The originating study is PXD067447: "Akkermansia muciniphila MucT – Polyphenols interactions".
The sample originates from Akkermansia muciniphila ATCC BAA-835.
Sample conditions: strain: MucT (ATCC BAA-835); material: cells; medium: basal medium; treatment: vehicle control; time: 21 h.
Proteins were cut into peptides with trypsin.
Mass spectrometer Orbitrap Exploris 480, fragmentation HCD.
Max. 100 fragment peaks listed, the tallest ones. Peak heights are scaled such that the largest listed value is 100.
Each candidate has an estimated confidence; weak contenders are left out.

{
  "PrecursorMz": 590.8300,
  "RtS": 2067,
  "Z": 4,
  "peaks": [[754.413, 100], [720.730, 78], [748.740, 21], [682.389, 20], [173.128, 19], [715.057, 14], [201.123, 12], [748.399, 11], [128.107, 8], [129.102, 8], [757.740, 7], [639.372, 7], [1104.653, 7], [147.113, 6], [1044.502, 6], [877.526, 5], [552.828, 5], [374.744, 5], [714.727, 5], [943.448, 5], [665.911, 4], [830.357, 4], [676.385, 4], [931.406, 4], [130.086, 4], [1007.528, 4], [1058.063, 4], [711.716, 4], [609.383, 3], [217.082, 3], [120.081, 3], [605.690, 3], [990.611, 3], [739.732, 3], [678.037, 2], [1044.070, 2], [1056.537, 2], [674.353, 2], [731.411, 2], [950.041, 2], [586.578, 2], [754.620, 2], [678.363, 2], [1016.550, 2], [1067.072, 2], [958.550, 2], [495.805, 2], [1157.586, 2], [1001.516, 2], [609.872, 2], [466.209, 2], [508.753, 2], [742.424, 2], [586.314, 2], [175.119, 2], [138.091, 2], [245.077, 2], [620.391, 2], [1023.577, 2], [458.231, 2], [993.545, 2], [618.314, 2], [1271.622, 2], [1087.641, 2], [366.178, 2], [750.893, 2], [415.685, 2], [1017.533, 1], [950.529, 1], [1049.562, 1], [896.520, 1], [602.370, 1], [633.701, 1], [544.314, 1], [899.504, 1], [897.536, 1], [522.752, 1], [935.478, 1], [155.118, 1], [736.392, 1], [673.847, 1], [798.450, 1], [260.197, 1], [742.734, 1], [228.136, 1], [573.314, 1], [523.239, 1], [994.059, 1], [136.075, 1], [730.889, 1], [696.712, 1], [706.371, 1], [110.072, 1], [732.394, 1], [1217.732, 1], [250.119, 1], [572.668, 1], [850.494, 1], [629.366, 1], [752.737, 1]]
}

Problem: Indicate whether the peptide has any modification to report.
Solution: No, there is none to report.

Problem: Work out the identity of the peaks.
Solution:
y1+ +K: 147.113
y2+ +L: 260.197
y5+ +RGF: 620.391
y6++ +K: 374.744
y7+ +E: 877.526
y8+ +L: 990.611
y8++: 495.805
y9+ +N: 1104.653
y9++: 552.828
y10+ +I: 1217.732
y11++ +L: 665.911
y14+++ +RND: 572.668
y15+++ +V: 605.690
y16++ +T: 958.550
y16+++: 639.372
y17+++ +E: 682.389
y18+++ +D: 720.730
y19+++ +T: 754.413
b2+ +VT: 201.123
b8++: 458.231
y1-H2O+: 129.102
y1-NH3+: 130.086
y9-NH3++: 544.314
y16-NH3++: 950.041
a2+: 173.128
prec-NH3++++: 586.578
internal-TD: 217.082
internal-IN: 228.136
internal-DE: 245.077
Imm-F: 120.081

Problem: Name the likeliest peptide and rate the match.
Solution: VTDETVRNDLINLEKRGFLK - very strong

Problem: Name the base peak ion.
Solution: The signal at m/z 754.413 corresponds to y19+++, namely the last 19 residues (TDETVRNDLINLEKRGFLK), charge 3+.

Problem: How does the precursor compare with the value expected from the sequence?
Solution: +2.1 ppm, based on a calculated m/z of 590.8288.

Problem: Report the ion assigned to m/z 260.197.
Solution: m/z 260.197 is identified as y2+, representing the last 2 residues (LK), charge 1+.